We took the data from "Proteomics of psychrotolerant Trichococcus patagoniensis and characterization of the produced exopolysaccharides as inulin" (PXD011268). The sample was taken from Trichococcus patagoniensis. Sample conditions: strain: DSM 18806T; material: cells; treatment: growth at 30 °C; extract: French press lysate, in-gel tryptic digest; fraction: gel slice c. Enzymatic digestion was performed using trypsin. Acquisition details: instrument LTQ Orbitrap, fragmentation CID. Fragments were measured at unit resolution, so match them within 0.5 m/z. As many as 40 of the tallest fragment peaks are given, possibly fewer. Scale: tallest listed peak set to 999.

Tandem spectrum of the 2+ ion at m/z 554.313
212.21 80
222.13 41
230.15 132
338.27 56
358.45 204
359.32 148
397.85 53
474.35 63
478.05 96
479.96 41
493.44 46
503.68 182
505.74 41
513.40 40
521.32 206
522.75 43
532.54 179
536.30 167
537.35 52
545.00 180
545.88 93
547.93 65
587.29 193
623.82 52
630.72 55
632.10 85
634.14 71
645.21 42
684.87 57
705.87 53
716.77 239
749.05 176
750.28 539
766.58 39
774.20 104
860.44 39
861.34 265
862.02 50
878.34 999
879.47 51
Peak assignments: 474.35 is y4; 587.29 is y5 +L; 750.28 is y6 +Y; 878.34 is y7 +Q; 503.68 is y8(2+) +K; 230.15 is b2 +TK; 521.32 is b4 +QY; 634.14 is b5 +L; 860.44 is y7-18; 861.34 is y7-17; 212.21 is b2-18; 879.47 is y7 13C
What it could be:
#1 TKQYLDLAR 99%
Modified residues: none
Molecular formula: C49H82N14O15
Bonds covered: 5 of 8
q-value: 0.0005
Observed mass: 1106.611 Da